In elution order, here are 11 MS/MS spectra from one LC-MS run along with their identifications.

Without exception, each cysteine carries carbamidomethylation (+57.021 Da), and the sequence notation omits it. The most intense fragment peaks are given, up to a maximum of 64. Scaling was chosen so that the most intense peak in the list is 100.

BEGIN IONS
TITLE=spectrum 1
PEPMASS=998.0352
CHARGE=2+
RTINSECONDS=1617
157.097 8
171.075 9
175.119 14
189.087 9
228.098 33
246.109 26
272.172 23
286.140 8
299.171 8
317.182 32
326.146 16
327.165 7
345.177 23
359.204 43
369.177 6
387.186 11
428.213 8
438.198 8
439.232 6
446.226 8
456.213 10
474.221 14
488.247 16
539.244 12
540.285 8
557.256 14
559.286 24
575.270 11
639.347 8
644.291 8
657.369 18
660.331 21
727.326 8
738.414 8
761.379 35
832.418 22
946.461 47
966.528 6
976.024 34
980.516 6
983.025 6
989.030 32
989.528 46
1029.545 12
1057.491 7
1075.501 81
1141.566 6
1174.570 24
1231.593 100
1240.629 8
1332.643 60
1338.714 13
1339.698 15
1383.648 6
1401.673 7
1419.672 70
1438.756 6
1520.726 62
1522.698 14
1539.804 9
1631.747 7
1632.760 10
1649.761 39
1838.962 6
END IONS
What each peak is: {"175.119": "y1 +R", "657.369": "y7", "1029.545": "y10 +SRE", "189.087": "b2 +TS", "326.146": "b3 +H", "439.232": "b4 +I", "639.347": "b6 +TV", "738.414": "b7 +V", "966.528": "b9 +VE", "1338.714": "b12 +SRE", "1141.566": "y11-NH3", "1240.629": "y12-NH3", "1339.698": "y13-NH3", "1438.756": "y14-NH3", "1539.804": "y15-NH3", "171.075": "b2-H2O", "989.030": "p-H2O++", "989.528": "p-NH3++"}
Leading candidate: TSHITVVVESREPVSAAGR, secure
Formula: C84H143N27O29
Precursor error: +0.7 ppm
Bonds covered: 8 of 18
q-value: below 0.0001
Protein: Large ribosomal subunit protein uL22 (rplV, Q0RRR6)
Protein positions: 114-132
Observed mass: 1994.056 Da
Likely co-fragmented peptide: STGVETSTGVENATTAESPR, charge 2, m/z 997.47; its peaks: b3 246.109, y2 272.172, b4 345.177, y3 359.204, b5 474.221, y4 488.247, y5 559.286, b6 575.270, y6 660.331, y7 761.379, y8 832.418, y9 946.461, y10 1075.501, y11 1174.570, y12 1231.593, y13 1332.643, y14 1419.672, y15 1520.726, y16 1649.761

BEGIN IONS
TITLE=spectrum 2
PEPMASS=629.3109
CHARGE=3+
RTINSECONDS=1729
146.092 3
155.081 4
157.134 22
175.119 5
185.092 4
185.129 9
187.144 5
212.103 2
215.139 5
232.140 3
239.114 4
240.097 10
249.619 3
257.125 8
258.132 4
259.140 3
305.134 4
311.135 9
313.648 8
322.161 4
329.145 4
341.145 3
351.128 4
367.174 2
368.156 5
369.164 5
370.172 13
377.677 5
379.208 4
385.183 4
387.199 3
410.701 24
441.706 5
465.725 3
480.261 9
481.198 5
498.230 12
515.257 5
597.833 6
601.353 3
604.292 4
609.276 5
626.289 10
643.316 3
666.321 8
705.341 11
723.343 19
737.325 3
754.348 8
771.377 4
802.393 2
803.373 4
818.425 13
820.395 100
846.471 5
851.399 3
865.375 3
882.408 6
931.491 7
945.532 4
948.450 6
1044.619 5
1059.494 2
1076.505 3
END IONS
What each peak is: {"175.119": "y1 +R", "232.140": "y2 +G", "379.208": "y3 +F", "480.261": "y4 +T", "666.321": "y6 +GE", "723.343": "y7 +G", "820.395": "y8 +P", "410.701": "y8++", "948.450": "y9 +Q", "1076.505": "y10 +Q", "851.399": "y16++", "185.129": "b2 +AL", "802.393": "y8-H2O", "803.373": "y8-NH3", "465.725": "y9-H2O++", "1059.494": "y10-NH3", "157.134": "a2", "155.081": "int PG", "185.092": "int PS", "212.103": "int PGG", "257.125": "int QQ", "341.145": "int PGGE", "370.172": "int PSGQ", "385.183": "int QQQ", "498.230": "int PSGQQ", "626.289": "int PSGQQQ"}
Leading candidate: ALPSGQQQQQPGGETFGR, secure
Formula: C79H124N26O28
Precursor error: +1.6 ppm
Bonds covered: 10 of 17
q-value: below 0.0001
Protein: Bacterial proteasome activator (FRAAL6599, Q0RBG4)
Protein positions: 170-187
Observed mass: 1884.911 Da

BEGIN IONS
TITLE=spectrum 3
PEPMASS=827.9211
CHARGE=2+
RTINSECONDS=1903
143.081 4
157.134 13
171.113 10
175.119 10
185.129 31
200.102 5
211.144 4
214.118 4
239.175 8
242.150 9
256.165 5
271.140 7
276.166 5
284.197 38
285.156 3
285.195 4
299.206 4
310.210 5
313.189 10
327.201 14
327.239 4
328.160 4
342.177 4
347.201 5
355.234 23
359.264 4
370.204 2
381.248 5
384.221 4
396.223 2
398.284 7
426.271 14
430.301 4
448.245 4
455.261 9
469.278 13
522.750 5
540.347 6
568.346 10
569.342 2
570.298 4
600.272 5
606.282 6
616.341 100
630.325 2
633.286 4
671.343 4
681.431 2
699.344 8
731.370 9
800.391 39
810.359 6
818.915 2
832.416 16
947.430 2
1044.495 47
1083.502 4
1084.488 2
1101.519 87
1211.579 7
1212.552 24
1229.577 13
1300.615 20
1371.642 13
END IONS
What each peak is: {"175.119": "y1 +R", "276.166": "y2 +T", "347.201": "y3 +A", "616.341": "y6 +PAT", "731.370": "y7 +D", "832.416": "y8 +T", "1044.495": "y10 +PD", "522.750": "y10++", "1101.519": "y11 +G", "1229.577": "y12 +Q", "1300.615": "y13 +A", "1371.642": "y14 +A", "185.129": "b2 +AL", "284.197": "b3 +V", "355.234": "b4 +A", "426.271": "b5 +A", "1083.502": "y11-H2O", "1084.488": "y11-NH3", "1212.552": "y12-NH3", "606.282": "y12-H2O++", "157.134": "a2", "327.239": "a4", "818.915": "p-H2O++", "143.081": "int AA", "171.113": "int VA", "200.102": "int AQ", "242.150": "int VAA", "271.140": "int AAQ", "328.160": "int AAQG"}
Leading candidate: ALVAAQGPDTDPATATR, secure
Formula: C69H115N21O26
Precursor error: -2.8 ppm
Bonds covered: 12 of 16
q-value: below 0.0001
Protein: Regulatory protein (FRAAL0421, Q0RTK2)
Protein positions: 140-156
Observed mass: 1653.828 Da

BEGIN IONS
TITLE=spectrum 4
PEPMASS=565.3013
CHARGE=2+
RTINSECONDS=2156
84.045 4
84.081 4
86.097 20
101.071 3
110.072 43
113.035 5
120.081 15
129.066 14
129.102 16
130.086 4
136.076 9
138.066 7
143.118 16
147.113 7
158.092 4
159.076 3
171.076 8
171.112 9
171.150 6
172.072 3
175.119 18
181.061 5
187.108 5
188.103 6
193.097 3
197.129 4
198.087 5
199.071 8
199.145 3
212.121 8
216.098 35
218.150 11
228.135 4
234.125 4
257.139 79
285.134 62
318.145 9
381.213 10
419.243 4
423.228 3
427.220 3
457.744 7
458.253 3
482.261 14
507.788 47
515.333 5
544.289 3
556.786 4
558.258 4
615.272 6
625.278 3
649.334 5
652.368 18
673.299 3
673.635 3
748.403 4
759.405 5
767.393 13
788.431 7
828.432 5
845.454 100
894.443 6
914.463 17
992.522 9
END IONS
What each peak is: {"175.119": "y1 +R", "515.333": "y5", "759.405": "y7 +ED", "458.253": "y8++ +R", "507.788": "y9++ +V", "615.272": "b5", "158.092": "y1-NH3", "187.108": "a2", "556.786": "p-NH3++", "84.045": "immonium E-H2O", "86.097": "immonium L/I"}
Leading candidate: DVREDLLGGR, secure
Formula: C46H80N16O17
Precursor error: -0.6 ppm
Bonds covered: 5 of 9
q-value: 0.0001
Protein: Phytoene synthase (FRAAL1429, Q0RQT6)
Protein positions: 177-186
Observed mass: 1128.588 Da
Likely co-fragmented peptide: TNFDGITYAK, charge 2, m/z 565.28; its peaks: y1 147.113, b2 216.098, y2 218.150, y3 381.213, y4 482.261, y6 652.368, y7 767.393, y8 914.463

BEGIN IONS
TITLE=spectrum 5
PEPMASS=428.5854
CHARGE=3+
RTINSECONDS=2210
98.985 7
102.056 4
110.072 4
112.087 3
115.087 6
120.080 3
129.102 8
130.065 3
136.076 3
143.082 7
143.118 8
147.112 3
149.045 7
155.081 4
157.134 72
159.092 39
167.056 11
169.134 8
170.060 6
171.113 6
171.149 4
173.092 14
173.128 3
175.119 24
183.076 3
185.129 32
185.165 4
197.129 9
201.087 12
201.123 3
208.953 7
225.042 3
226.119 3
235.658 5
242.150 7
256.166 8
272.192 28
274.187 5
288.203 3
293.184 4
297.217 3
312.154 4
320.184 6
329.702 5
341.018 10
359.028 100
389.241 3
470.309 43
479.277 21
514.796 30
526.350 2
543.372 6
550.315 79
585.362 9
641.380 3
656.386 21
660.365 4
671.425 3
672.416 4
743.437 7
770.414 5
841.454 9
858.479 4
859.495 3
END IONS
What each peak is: {"175.119": "y1 +R", "274.187": "y2 +V", "543.372": "y4 +IR", "272.192": "y4++", "329.702": "y5++ +D", "858.479": "y7 +AE", "479.277": "y8++ +V", "514.796": "y9++ +A", "550.315": "y10++ +A", "185.129": "b2 +AL", "256.166": "b3 +A", "526.350": "y4-NH3", "770.414": "y6-NH3", "841.454": "y7-NH3", "157.134": "a2", "115.087": "int AA-CO", "143.082": "int AA", "143.118": "int AV-CO", "171.113": "int AV", "173.092": "int AE-CO", "183.076": "int AE-H2O", "201.087": "int AE", "242.150": "int AAV", "102.056": "immonium E", "112.087": "immonium R-NH3"}
Leading candidate: ALAAVAEDIRVR, secure
Formula: C55H98N18O17
Precursor error: -1.1 ppm
Bonds covered: 8 of 11
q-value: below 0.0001
Protein: Transferase (Partial match) (FRAAL2254, Q0RNI5)
Protein positions: 244-255
Observed mass: 1282.734 Da

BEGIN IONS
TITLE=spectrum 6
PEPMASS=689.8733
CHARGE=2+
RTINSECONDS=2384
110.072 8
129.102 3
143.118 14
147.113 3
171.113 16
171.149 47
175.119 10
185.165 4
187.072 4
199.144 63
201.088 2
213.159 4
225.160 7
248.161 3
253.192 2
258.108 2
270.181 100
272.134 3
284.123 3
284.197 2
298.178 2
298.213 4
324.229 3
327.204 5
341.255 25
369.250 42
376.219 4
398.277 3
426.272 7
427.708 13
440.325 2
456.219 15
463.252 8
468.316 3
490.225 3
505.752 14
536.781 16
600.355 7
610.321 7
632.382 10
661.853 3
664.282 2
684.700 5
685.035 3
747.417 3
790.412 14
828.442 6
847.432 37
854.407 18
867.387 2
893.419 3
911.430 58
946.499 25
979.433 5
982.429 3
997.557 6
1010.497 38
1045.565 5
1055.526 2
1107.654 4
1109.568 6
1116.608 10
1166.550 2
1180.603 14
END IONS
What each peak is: {"147.113": "y1 +K", "248.161": "y2 +T", "376.219": "y4 +GA", "463.252": "y5 +S", "610.321": "y6 +F", "854.407": "y8 +PM(ox)", "427.708": "y8++", "911.430": "y9 +G", "456.219": "y9++", "1010.497": "y10 +V", "505.752": "y10++", "1109.568": "y11 +V", "1180.603": "y12 +A", "199.144": "b2 +VV", "270.181": "b3 +A", "369.250": "b4 +V", "468.316": "b5 +V", "129.102": "y1-H2O", "790.412": "y8-CH4SO", "847.432": "y9-CH4SO", "893.419": "y9-H2O", "946.499": "y10-CH4SO", "1045.565": "y11-CH4SO", "1116.608": "y12-CH4SO", "171.149": "a2", "341.255": "a4", "440.325": "a5", "143.118": "int VA-CO", "171.113": "int VA", "327.204": "int AVVG"}
Leading candidate: VVAVVGPM(ox)FSGATK, secure
Formula: C62H103N15O18S
Precursor error: -0.4 ppm
Bonds covered: 10 of 13
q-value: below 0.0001
Protein: Branched-chain amino acid ABC transporter (FRAAL0725, Q0RSR2)
Protein positions: 89-102
Observed mass: 1377.732 Da

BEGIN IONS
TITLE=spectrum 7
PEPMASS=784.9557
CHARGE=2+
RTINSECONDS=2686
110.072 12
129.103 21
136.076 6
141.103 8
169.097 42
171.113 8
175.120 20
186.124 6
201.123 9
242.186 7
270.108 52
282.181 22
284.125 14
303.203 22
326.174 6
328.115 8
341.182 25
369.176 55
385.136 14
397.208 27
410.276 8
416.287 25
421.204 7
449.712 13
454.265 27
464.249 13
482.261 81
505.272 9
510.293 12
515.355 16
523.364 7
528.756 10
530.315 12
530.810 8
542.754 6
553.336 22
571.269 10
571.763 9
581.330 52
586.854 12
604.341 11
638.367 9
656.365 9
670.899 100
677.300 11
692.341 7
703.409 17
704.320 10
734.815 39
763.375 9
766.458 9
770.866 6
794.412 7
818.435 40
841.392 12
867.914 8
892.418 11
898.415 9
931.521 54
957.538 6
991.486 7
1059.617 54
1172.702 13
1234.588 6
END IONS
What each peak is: {"175.120": "y1 +R", "505.272": "y5", "604.341": "y6 +V", "703.409": "y7 +V", "818.435": "y8 +D", "931.521": "y9 +L", "1059.617": "y10 +K", "530.315": "y10++", "1172.702": "y11 +I", "586.854": "y11++", "670.899": "y13++ +PA", "326.174": "b3 +LDP", "397.208": "b4 +A", "510.293": "b5 +I", "201.123": "a2", "282.181": "int PAI", "284.125": "int DPA", "410.276": "int PAIK", "523.364": "int PAIKL"}
Leading candidate: LDPAIKLDVVTGTAR, secure
Formula: C69H121N19O22
Precursor error: +2.2 ppm
Bonds covered: 10 of 14
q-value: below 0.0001
Protein: 3-oxoacyl-[acyl-carrier-protein] synthase 1 (Beta-ketoacyl-ACP synthase 1) (KAS 1) (fabF, Q0RJL7)
Protein positions: 351-365
Observed mass: 1567.897 Da

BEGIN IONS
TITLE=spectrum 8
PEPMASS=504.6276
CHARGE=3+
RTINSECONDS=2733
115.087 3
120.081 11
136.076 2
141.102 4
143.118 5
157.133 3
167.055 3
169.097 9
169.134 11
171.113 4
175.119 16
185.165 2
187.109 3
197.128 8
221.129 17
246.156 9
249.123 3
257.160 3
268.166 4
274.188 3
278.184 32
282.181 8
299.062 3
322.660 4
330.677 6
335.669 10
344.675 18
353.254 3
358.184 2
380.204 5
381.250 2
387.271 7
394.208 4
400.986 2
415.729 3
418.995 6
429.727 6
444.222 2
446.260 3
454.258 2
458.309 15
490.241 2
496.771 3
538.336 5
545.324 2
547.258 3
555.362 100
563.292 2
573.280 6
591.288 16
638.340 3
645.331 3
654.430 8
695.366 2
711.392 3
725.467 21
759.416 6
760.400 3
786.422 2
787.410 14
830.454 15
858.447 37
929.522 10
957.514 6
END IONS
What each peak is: {"175.119": "y1 +R", "274.188": "y2 +V", "387.271": "y3 +L", "458.309": "y4 +A", "555.362": "y5 +P", "278.184": "y5++", "654.430": "y6 +V", "725.467": "y7 +A", "490.241": "b4", "591.288": "b5 +T", "344.675": "b6++ +P", "787.410": "b7 +V", "394.208": "b7++", "858.447": "b8 +A", "429.727": "b8++", "957.514": "b9 +V", "257.160": "y2-NH3", "538.336": "y5-NH3", "573.280": "b5-H2O", "335.669": "b6-H2O++", "563.292": "a5", "759.416": "a7", "830.454": "a8", "929.522": "a9", "141.102": "int PA-CO", "143.118": "int VA-CO", "169.097": "int PA", "169.134": "int PV-CO", "171.113": "int VA", "197.128": "int PV", "221.129": "int FT-CO", "249.123": "int FT", "268.166": "int PVA", "282.181": "int PAL", "381.250": "int VPAL", "120.081": "immonium F"}
Leading candidate: GREFTPVAVPALVR, secure
Formula: C69H114N20O18
Precursor error: -0.7 ppm
Bonds covered: 10 of 13
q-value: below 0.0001
Protein: Serine--tRNA ligase (serS, Q0RNT4)
Protein positions: 196-209
Observed mass: 1510.861 Da

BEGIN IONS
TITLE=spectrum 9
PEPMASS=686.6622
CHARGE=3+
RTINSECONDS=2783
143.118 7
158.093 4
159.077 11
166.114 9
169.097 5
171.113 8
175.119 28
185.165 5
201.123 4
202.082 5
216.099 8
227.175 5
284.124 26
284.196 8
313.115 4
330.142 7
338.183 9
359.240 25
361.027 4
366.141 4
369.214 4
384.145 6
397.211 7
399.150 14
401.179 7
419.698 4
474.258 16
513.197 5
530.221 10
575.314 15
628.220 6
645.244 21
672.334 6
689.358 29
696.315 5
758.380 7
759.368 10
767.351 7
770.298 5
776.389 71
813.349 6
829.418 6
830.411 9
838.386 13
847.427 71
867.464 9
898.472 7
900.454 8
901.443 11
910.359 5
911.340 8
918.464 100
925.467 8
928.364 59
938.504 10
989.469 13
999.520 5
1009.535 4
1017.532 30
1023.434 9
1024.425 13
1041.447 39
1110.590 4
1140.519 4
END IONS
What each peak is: {"175.119": "y1 +R", "359.240": "y3 +AL", "575.314": "y5 +TD", "689.358": "y6 +N", "776.389": "y7 +S", "847.427": "y8 +A", "918.464": "y9 +A", "1017.532": "y10 +V", "159.077": "b2 +SA", "216.099": "b3 +G", "330.142": "b4 +N", "401.179": "b5 +A", "530.221": "b6 +E", "645.244": "b7 +D", "928.364": "b10 +PAD", "1041.447": "b11 +I", "1140.519": "b12 +V", "158.093": "y1-NH3", "672.334": "y6-NH3", "758.380": "y7-H2O", "759.368": "y7-NH3", "900.454": "y9-H2O", "901.443": "y9-NH3", "999.520": "y10-H2O", "313.115": "b4-NH3", "513.197": "b6-NH3", "628.220": "b7-NH3", "910.359": "b10-H2O", "911.340": "b10-NH3", "1023.434": "b11-H2O", "1024.425": "b11-NH3", "143.118": "int VA-CO", "169.097": "int PA", "171.113": "int VA", "202.082": "int SN", "284.124": "int DPA", "284.196": "int IVA", "397.211": "int PADI", "399.150": "int DPAD"}
Leading candidate: SAGNAEDPADIVAASNTDALR, secure
Formula: C83H136N26O35
Precursor error: -0.7 ppm
Bonds covered: 15 of 20
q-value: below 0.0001
Protein: methionine--tRNA ligase (metG, Q0RS10)
Protein positions: 305-325
Observed mass: 2056.965 Da

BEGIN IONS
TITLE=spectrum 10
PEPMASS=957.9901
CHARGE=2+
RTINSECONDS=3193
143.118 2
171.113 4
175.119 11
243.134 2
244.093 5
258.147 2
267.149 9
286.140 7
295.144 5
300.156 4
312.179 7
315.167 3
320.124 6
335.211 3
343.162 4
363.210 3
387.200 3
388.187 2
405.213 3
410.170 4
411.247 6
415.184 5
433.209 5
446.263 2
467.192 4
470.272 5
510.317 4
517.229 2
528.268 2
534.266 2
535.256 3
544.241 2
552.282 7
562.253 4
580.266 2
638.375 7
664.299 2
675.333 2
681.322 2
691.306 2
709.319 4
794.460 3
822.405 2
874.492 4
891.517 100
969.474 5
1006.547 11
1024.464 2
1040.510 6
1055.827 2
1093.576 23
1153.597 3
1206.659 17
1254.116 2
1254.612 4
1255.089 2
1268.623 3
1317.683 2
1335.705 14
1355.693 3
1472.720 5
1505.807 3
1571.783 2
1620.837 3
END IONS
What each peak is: {"175.119": "y1 +R", "312.179": "y2 +H", "411.247": "y3 +V", "510.317": "y4 +V", "638.375": "y5 +Q", "794.460": "y7 +GV", "891.517": "y8 +P", "446.263": "y8++", "1006.547": "y9 +D", "1093.576": "y10 +S", "1206.659": "y11 +L", "1335.705": "y12 +E", "1505.807": "y14 +GL", "1620.837": "y15 +D", "295.144": "b2 +FF", "410.170": "b3 +D", "467.192": "b4 +G", "709.319": "b6 +LE", "822.405": "b7 +L", "1024.464": "b9 +SD", "874.492": "y8-NH3", "1317.683": "y12-H2O", "691.306": "b6-H2O", "267.149": "a2", "681.322": "a6", "143.118": "int GL-CO", "171.113": "int GL", "243.134": "int LE", "286.140": "int DGL", "300.156": "int GLE", "320.124": "int FDG", "415.184": "int DGLE", "433.209": "int FDGL"}
Leading candidate: FFDGLELSDPGVQVVHR, secure
Formula: C87H131N23O26
Precursor error: +1.1 ppm
Bonds covered: 14 of 16
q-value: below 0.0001
Protein: Methyltransferase (FRAAL0399, Q0RTM4)
Protein positions: 256-272
Observed mass: 1913.966 Da

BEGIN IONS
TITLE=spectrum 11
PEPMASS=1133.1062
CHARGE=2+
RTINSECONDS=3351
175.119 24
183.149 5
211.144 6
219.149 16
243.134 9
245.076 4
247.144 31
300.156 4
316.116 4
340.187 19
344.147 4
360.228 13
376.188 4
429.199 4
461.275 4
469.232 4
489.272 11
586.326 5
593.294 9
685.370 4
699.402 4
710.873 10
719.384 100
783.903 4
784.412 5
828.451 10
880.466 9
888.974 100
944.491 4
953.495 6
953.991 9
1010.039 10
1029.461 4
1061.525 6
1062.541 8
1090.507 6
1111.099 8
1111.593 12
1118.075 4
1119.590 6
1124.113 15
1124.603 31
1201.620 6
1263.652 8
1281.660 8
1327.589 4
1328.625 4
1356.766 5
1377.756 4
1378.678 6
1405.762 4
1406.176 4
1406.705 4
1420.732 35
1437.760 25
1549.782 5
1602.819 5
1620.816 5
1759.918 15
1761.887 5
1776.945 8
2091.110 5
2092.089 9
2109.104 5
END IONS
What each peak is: {"175.119": "y1 +R", "1437.760": "y13", "719.384": "y13++", "783.903": "y14++ +E", "1776.945": "y16 +PL", "888.974": "y16++", "953.495": "y17++ +E", "1010.039": "y18++ +I", "247.144": "b2 +FV", "360.228": "b3 +I", "489.272": "b4 +E", "586.326": "b5 +P", "699.402": "b6 +L", "828.451": "b7 +E", "2091.110": "b19", "685.370": "y6-NH3", "1119.590": "y10-NH3", "1420.732": "y13-NH3", "710.873": "y13-NH3++", "1549.782": "y14-NH3", "1759.918": "y16-NH3", "880.466": "y16-NH3++", "944.491": "y17-H2O++", "1111.593": "b10-H2O", "1602.819": "b15-H2O", "219.149": "a2", "461.275": "a4", "1124.603": "p-NH3++", "183.149": "int PL-CO", "211.144": "int PL", "243.134": "int IE", "340.187": "int IEP", "469.232": "int EPLE", "784.412": "y14++ isotope", "953.991": "y17++ isotope"}
Leading candidate: FVIEPLEPGFGYTLGNSLRR, probable
Formula: C105H161N27O29
Precursor error: +1.1 ppm
Bonds covered: 7 of 19
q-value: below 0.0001
Protein: DNA-directed RNA polymerase subunit alpha (rpoA, Q0RRP3)
Protein positions: 21-40
Observed mass: 2264.198 Da
Likely co-fragmented peptide: LADEVLTPDSSRFWPEDTWSPGVSQPSFDK, charge 3, m/z 1131.87; its peaks: b3 300.156, b4 429.199, y5 593.294, y10 1061.525

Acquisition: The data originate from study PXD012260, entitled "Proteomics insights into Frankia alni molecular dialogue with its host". The material is from Frankia alni ACN14a. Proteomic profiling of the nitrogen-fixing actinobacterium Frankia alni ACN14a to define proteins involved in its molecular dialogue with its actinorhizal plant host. Sample conditions: strain: ACN14a. Digestion of the proteins employed trypsin. Acquisition was done on Q Exactive.